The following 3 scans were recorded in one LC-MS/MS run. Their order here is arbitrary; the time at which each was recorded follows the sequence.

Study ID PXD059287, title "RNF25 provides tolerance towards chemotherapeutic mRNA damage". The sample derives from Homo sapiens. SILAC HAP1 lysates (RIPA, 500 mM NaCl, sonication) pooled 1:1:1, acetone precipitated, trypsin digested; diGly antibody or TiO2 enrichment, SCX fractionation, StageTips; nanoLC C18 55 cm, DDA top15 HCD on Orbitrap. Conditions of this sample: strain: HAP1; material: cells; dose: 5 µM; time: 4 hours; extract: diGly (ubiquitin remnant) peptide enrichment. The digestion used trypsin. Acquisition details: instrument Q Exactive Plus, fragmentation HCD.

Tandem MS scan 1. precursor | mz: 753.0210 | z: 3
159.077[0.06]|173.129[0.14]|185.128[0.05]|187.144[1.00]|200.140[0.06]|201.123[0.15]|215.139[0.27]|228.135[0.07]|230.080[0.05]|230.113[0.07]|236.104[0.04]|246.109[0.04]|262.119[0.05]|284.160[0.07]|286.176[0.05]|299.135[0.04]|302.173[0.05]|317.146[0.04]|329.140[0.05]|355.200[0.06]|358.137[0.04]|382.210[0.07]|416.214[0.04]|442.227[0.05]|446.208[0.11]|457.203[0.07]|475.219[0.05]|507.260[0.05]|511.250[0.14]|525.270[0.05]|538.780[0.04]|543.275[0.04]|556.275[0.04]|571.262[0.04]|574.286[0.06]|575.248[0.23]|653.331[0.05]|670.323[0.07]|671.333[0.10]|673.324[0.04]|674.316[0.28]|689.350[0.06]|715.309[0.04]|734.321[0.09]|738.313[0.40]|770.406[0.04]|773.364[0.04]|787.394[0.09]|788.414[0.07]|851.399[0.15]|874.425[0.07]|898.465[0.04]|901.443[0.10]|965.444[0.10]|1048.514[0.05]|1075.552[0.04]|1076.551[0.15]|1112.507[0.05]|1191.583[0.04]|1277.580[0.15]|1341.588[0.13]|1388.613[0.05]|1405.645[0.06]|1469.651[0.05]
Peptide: TISASTQVQGGDFNLYENM(+15.99)R(+10.01) [99%]
Fragment matches: int. SA at 159.077, int. IS-CO at 173.129, y1 at 185.128, a2 at 187.144, int. QV-CO at 200.140, int. IS at 201.123, b2 at 215.139, int. QV at 228.135, int. GGD at 230.080, int. TQ at 230.113, int. SAS at 246.109, int. FN at 262.119, b3-H2O at 284.160, int. STQ-H2O at 299.135, b3 at 302.173, int. STQ at 317.146, b4-H2O at 355.200, int. QGGD at 358.137, y3-CH4SO at 382.210, int. STQV at 416.214, b5-H2O at 442.227, y3 at 446.208, y4-CH4SO at 511.250, b6-H2O at 543.275, y4 at 575.248, b7-H2O at 671.333, y5-CH4SO at 674.316, b7 at 689.350, y5 at 738.313, b8-H2O at 770.406, b8 at 788.414, y6 at 851.399, b9-H2O at 898.465, y7-CH4SO at 901.443, y7 at 965.444, y8-CH4SO at 1048.514, y8 at 1112.507, y11-CH4SO at 1277.580, y11 at 1341.588, y12-CH4SO at 1405.645, y12 at 1469.651
RT (min): 52.1

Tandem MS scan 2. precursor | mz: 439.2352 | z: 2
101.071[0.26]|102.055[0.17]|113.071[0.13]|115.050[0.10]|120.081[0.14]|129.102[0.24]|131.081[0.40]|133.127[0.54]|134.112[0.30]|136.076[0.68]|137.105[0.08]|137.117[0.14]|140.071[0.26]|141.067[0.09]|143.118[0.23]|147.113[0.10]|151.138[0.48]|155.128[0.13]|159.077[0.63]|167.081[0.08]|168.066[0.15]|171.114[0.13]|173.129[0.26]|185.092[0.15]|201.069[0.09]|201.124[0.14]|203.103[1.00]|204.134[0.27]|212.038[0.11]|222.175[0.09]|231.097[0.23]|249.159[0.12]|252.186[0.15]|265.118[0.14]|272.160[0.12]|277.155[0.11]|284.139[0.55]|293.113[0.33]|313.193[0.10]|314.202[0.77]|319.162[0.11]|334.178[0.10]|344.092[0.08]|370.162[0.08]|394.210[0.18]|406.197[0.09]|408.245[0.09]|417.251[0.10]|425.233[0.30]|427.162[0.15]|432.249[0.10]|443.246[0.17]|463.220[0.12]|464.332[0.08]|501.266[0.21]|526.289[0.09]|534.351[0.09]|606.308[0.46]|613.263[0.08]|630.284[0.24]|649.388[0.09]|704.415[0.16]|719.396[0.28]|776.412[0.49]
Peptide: TGLYEYK(+4.03) [99%]
Fragment matches: immonium E at 102.055, a2 at 131.081, y1-H2O at 133.127, y1-NH3 at 134.112, immonium Y at 136.076, b2-H2O at 141.067, y1 at 151.138, b2 at 159.077, b3 at 272.160, y2 at 314.202, int. GLY at 334.178, int. LYE at 406.197, y3-H2O at 425.233, y3 at 443.246, int. GLYE at 463.220, y4 at 606.308, y5 at 719.396, y6 at 776.412
RT (min): 32.7

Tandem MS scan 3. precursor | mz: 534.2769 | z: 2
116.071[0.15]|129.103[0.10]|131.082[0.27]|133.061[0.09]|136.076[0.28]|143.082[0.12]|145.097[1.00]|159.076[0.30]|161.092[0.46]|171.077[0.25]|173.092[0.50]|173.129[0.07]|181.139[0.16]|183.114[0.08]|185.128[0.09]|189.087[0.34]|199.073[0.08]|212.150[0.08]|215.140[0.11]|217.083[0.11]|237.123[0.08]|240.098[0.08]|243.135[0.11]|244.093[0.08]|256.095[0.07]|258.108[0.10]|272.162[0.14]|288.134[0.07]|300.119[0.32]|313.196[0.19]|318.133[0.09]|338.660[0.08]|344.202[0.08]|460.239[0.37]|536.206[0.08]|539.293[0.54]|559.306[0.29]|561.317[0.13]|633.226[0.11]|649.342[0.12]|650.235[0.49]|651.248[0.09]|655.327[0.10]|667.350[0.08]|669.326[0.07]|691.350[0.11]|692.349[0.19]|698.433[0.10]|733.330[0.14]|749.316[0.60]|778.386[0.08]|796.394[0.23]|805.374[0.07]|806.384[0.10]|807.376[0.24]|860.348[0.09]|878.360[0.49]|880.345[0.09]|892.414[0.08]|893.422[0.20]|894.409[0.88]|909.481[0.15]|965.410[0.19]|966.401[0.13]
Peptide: SALEQPETGK(+8.01) [99%]
Fragment matches: a2 at 131.082, b2 at 159.076, y2 at 212.150, b3 at 272.162, y3 at 313.196, y5 at 539.293, y6-H2O at 649.342, y6 at 667.350, y7-H2O at 778.386, y7 at 796.394, y8 at 909.481
RT (min): 22.7